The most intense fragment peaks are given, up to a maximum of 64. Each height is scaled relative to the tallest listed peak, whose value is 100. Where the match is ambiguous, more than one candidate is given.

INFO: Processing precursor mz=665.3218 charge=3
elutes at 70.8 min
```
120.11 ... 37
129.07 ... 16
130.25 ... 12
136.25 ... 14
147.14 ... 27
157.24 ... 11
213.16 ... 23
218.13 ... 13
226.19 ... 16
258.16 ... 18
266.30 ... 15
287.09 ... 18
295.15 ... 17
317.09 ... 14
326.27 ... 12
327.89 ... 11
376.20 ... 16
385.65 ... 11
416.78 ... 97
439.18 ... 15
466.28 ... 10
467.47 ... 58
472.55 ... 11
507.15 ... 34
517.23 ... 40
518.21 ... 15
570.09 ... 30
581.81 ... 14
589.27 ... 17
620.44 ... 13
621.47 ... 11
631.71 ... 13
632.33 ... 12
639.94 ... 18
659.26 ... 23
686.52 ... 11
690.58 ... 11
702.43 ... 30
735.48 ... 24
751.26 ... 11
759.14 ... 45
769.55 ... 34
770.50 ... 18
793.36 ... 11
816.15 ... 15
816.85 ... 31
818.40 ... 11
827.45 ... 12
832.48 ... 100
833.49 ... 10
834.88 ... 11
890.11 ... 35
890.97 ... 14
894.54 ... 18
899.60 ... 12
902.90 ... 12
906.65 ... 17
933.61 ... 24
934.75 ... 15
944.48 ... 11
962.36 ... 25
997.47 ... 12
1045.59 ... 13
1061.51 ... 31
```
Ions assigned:
mz,ion
120.11,immonium F
129.07,y1-H2O
147.14,y1
218.13,y2
295.15,b2
376.20,y4
416.78,y8^2
467.47,y9^2
507.15,y5
517.23,y10^2
581.81,b10^2
589.27,y12^2
620.44,y6
632.33,b5
735.48,y7
818.40,b6
832.48,y8
833.49,y8 13C
933.61,y9
934.75,y9 13C
944.48,b8-H2O
962.36,b8
1061.51,b9
Suggested sequence: FFAHEWSGVTPDIMSAAK, confident
Modified residues: none | Error: +1.6 ppm | Matched intensity: 49% | Cleavages seen: 12 of 17 | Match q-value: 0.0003 | Species: Methylorubrum extorquens | Neutral mass: 1992.944 Da | Residues whose order the peaks leave open: A3-E5, S7-G8, S15-A16

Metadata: Sampled organism(s): Methylorubrum extorquens PA1. Recorded for this sample: strain: PA1; material: bacterial cells. enzyme=trypsin. Instrument = Orbitrap Fusion; fragmentation = HCD. Low-resolution MS/MS; allow 0.5 m/z on fragment masses.